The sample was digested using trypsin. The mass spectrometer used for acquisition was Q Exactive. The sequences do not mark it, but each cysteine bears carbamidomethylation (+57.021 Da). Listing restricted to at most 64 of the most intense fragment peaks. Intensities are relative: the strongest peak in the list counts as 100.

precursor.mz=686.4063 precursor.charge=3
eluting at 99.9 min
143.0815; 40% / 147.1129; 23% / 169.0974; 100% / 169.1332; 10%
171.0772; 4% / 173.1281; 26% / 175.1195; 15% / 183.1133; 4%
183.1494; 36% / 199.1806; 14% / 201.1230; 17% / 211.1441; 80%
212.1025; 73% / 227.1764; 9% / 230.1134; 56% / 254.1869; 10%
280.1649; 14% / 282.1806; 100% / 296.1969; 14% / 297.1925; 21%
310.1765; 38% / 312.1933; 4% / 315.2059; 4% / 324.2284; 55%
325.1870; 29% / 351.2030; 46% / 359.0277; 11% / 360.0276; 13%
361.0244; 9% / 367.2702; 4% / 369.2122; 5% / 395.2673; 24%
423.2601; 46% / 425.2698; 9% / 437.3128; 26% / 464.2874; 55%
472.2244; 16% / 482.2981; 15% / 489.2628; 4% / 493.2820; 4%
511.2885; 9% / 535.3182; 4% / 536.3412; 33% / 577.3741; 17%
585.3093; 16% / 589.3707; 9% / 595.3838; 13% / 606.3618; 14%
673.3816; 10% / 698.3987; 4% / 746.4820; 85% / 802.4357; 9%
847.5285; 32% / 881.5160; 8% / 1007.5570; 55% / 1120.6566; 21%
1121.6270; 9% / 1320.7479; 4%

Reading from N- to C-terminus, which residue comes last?
Lysine, symbol K.

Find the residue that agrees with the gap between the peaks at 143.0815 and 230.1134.
Difference 87.0319, in line with serine (S) (residue mass 87.0320).

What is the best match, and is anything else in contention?
AASLPAIISLLCTPLILYK - near certain

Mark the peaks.
282.1806: LPA internal
746.4820: y6
212.1025: b3-H2O
230.1134: b3
1007.5570: y8
324.2284: PLI internal
423.2601: y3
143.0815: b2
310.1765: y2
536.3412: y4
847.5285: y7
325.1870: b4-H2O
437.3128: PLIL internal
395.2673: LPAI internal
147.1129: y1
472.2244: LCTP internal
482.2981: PAIIS internal
606.3618: b7-H2O
595.3838: PAIISL internal
511.2885: b6
369.2122: ASLP internal
312.1933: TPL internal
1320.7479: y11
493.2820: b6-H2O

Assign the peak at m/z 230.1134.
m/z 230.1134 is assigned as b3, that is, the first 3 residues (AAS), charge 1+.

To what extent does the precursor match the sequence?
By calculation the m/z is 686.4075, which means an error of -1.7 ppm.

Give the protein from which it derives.
Dicarboxylate transporter 2.1, chloroplastic (DIT2-1, Q9FMF7), residues 311 to 329; the same sequence is also encoded elsewhere (other genes: 2).